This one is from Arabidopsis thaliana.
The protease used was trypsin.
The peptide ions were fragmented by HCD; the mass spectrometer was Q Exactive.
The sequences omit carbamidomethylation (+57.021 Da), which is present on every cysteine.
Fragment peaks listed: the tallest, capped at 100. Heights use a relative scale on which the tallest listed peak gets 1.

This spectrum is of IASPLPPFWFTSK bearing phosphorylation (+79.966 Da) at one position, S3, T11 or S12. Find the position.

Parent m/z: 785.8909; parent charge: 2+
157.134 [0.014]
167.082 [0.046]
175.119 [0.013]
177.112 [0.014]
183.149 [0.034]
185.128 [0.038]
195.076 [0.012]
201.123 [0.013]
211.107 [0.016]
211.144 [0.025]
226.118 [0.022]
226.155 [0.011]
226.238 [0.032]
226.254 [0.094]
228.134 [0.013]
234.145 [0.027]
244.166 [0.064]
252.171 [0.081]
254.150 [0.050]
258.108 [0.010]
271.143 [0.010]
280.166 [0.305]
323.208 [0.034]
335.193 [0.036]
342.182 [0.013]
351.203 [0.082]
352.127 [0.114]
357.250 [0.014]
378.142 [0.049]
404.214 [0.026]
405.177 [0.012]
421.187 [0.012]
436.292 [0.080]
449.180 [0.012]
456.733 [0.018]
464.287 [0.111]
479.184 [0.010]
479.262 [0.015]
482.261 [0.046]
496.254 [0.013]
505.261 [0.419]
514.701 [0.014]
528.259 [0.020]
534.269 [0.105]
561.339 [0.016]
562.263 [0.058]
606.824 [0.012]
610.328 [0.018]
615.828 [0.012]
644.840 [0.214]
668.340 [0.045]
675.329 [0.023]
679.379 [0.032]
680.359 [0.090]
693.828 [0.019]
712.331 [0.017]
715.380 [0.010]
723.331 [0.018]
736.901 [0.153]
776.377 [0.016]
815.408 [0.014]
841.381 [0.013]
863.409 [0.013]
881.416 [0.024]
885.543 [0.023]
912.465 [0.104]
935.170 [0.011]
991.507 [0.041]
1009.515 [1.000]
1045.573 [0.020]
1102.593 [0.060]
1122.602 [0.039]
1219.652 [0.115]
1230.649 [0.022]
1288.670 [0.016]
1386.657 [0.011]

S3 carries the modification: IAS[Phospho]PLPPFWFTSK. With the modification on S3 there is a fit to y8^2 at 505.261, y8 at 1009.515 and y10 at 1219.652; with it on T11 there is not. Agreement with y8^2 at 505.261, y8 at 1009.515 and y10 at 1219.652 is found for S3 but not for S12.

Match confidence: almost certain
Marked peaks: 157.134 = a2, 183.149 = int PL-CO, 185.128 = b2, 211.144 = int PL, 234.145 = y2, 254.150 = b3-H3PO4, 335.193 = y3, 342.182 = int PPF, 351.203 = b4-H3PO4, 352.127 = b3, 378.142 = int S[Phospho]PL, 421.187 = a4, 449.180 = b4, 456.733 = y7^2, 464.287 = b5-H3PO4, 482.261 = y4, 496.254 = y8-H2O^2, 505.261 = y8^2, 528.259 = int PPFW, 534.269 = a5, 561.339 = b6-H3PO4, 562.263 = b5, 610.328 = y10^2, 644.840 = y11-H3PO4^2, 668.340 = y5, 675.329 = int PPFWF, 680.359 = y12-H3PO4^2, 693.828 = y11^2, 736.901 = precursor-H3PO4^2, 776.377 = int PPFWFT, 815.408 = y6, 912.465 = y7, 991.507 = y8-H2O, 1009.515 = y8, 1122.602 = y9, 1219.652 = y10, 1288.670 = y11-H3PO4, 1386.657 = y11